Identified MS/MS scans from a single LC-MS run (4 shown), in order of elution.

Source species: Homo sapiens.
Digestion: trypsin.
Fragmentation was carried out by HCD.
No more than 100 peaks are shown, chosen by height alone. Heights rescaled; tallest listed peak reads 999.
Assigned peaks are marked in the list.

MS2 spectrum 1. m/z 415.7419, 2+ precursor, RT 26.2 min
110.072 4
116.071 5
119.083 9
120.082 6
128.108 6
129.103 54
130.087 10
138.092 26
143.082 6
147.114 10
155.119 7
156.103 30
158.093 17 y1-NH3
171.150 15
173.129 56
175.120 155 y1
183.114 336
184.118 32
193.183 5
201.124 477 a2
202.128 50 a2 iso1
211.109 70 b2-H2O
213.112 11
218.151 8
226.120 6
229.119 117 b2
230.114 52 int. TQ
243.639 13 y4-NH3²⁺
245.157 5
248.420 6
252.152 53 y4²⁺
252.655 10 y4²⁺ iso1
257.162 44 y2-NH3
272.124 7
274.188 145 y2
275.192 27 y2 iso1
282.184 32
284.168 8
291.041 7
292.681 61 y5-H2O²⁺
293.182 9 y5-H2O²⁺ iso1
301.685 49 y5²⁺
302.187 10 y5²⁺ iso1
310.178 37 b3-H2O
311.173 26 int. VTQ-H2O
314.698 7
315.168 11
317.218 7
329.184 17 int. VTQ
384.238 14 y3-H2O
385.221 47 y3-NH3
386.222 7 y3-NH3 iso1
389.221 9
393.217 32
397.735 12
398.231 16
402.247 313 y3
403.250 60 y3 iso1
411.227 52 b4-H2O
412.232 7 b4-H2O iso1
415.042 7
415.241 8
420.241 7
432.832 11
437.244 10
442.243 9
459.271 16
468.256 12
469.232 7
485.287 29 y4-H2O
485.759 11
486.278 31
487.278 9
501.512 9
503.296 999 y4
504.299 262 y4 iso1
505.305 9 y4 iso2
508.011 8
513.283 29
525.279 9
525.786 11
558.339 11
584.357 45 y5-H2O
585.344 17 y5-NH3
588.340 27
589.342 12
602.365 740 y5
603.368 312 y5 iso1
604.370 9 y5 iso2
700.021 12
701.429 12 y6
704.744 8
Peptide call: Q(deam)VVTQVR
Certainty: high, 99%
Next best: none in contention
Protein: Cathepsin O (CTSO, P43234) | Residues: 118-124

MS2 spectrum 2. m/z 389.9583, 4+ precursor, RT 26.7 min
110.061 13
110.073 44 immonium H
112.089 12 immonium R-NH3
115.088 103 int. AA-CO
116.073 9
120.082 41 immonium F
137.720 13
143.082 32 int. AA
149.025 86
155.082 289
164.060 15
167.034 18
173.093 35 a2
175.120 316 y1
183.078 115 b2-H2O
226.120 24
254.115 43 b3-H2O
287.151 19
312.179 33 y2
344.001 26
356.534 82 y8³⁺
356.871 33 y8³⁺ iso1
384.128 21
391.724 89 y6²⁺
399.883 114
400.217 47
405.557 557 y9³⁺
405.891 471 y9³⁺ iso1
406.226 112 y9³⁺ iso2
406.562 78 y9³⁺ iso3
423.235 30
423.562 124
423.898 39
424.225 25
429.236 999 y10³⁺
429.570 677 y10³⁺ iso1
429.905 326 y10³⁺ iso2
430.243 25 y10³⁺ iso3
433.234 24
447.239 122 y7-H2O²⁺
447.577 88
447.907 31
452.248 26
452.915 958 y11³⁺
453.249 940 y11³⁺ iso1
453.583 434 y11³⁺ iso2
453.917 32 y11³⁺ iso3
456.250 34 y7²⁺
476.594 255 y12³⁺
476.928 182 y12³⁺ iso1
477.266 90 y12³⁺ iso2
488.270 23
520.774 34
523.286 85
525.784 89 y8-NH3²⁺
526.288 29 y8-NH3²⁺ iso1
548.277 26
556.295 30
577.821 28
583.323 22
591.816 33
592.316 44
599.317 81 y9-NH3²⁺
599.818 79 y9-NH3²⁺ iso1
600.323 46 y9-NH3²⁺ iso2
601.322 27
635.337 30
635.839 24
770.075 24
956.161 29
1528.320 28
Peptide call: EAAAFRESLNRHR
Certainty: high, 99%
Next best: none in contention
Protein: Cathepsin O (CTSO, P43234) | Residues: 40-52

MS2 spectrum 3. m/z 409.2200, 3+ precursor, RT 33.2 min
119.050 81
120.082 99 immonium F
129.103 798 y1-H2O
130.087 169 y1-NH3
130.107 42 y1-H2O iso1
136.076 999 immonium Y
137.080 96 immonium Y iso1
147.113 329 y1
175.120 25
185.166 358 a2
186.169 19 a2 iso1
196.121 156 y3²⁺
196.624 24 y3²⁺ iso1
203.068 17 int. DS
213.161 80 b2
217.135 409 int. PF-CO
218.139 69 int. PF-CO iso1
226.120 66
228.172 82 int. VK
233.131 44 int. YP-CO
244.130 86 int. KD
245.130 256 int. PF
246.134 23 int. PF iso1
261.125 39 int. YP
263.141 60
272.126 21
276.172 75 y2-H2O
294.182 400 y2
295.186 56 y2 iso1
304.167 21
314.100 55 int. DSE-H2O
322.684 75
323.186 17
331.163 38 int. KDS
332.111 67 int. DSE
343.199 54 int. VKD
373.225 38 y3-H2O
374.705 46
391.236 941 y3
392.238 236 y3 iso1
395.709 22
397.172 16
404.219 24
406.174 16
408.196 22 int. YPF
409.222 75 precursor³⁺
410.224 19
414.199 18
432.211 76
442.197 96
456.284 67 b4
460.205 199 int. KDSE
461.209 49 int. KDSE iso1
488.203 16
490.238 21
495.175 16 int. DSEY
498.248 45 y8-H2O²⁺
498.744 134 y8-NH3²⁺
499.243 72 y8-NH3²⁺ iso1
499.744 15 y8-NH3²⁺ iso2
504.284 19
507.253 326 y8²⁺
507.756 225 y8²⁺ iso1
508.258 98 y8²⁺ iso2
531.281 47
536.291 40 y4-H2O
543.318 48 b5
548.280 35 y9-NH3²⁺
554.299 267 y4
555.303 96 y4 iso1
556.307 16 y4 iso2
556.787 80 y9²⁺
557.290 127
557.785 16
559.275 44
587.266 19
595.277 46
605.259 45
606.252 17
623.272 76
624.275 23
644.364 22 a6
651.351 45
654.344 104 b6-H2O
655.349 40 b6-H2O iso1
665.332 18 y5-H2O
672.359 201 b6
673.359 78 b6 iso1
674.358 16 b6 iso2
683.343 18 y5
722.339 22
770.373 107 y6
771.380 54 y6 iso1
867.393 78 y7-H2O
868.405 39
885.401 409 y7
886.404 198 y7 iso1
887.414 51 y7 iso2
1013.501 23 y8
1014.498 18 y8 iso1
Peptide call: LVKDSEYPFK
Certainty: fairly high, 90%
Next best: none in contention
Protein: Cathepsin O (CTSO, P43234) | Residues: 189-198

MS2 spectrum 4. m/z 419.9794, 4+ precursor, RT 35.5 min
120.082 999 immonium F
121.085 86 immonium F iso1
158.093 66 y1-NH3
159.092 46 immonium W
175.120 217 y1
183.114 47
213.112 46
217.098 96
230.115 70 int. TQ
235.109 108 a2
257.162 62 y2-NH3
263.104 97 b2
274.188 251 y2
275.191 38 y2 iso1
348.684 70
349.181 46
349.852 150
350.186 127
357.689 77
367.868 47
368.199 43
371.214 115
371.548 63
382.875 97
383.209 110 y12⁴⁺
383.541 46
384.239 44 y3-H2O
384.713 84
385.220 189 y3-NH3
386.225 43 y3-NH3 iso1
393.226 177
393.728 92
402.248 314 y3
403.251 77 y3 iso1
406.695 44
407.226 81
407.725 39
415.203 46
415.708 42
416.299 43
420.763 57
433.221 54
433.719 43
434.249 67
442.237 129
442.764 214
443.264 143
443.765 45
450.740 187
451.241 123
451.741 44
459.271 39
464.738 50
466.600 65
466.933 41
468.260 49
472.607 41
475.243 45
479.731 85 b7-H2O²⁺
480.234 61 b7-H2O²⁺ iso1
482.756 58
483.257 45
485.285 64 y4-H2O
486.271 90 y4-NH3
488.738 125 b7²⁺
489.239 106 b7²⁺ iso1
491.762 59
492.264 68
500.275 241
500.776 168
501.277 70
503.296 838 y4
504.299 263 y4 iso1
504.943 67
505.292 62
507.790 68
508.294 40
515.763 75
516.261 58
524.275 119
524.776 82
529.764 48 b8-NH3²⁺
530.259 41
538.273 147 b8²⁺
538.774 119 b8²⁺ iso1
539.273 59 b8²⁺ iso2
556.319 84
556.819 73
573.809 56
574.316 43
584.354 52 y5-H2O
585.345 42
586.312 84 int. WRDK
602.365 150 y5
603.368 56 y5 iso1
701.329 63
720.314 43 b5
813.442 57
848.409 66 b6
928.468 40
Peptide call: FDWRDKQVVTQVR
Certainty: high, 99%
Next best: none in contention
Protein: Cathepsin O (CTSO, P43234) | Residues: 112-124